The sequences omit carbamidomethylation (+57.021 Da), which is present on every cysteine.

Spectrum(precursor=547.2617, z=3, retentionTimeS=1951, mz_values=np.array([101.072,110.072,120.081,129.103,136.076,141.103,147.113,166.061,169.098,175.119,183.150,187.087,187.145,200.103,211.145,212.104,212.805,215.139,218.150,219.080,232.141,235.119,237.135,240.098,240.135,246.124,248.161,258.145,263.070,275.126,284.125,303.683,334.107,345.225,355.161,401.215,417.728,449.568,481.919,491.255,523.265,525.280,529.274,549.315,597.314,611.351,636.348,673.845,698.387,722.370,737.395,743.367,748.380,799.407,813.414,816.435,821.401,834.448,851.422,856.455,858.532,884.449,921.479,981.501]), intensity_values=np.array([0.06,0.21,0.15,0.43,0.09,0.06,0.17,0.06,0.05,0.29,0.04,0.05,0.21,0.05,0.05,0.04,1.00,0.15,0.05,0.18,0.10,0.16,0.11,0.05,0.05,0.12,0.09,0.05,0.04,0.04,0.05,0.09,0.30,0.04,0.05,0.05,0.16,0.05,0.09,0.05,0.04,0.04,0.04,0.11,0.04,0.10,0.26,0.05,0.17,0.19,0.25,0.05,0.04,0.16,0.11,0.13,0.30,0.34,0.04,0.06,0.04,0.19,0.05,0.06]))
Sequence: EKDMSQSPTSNFIR
Confidence: 99%
Mods: none | Formula: C68H110N20O25S | Precursor mass error: -2.4 ppm | Cleavages seen: 8 of 13 | From protein: Dedicator of cytokinesis protein 10 (DOCK10, Q96BY6) | Protein's organism: Homo sapiens | Observed mass: 1638.763 Da | Order taken from the database: E1-K2, M4-Q6, N11-I13
Assignments: 175.119 is y1 | 549.315 is y4 | 636.348 is y5 | 737.395 is y6 | 834.448 is y7 | 417.728 is y7^2 | 921.479 is y8 | 258.145 is b2 | 187.087 is b3^2 | 816.435 is y7-H2O | 240.135 is b2-H2O | 355.161 is b3-H2O | 334.107 is int DMS | 101.072 is imm(Q) | 120.081 is imm(F)

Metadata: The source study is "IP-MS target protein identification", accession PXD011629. Recorded for this sample: material: SDS-PAGE gel band of immunoprecipitate; treatment: immunoprecipitation with monoclonal antibody; extract: antibody pull-down, in-gel digest. The digestion used trypsin. The fragmentation method was HCD.